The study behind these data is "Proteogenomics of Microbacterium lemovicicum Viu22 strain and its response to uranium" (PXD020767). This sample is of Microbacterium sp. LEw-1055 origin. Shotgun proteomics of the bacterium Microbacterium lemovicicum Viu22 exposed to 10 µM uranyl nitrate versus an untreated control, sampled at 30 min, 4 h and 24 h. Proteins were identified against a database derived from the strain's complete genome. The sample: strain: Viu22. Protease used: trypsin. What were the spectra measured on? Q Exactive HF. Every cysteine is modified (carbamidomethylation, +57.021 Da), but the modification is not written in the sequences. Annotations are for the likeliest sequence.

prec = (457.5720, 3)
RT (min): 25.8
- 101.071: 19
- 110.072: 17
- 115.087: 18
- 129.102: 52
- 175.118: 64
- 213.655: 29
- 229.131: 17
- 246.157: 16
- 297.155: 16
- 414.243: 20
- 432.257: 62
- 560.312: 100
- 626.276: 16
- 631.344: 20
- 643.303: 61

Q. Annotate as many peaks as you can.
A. {"imm Q": 101.071, "y1": 175.118, "y2-NH3": 229.131, "y2": 246.157, "internal PAQ": 297.155, "y4-H2O": 414.243, "y4": 432.257, "y5": 560.312, "b6-NH3": 626.276, "y6": 631.344, "b6": 643.303}

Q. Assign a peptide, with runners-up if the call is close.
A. IGKDDNPAQSVAR (near certain)

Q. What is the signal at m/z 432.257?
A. That peak, m/z 432.257, is y4: the last 4 residues (SVAR), charge 1+.

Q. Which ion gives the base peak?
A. That peak, m/z 560.312, is y5: the last 5 residues (QSVAR), charge 1+.

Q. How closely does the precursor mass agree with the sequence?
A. The m/z should be 457.5723 in theory, so the error is -0.6 ppm.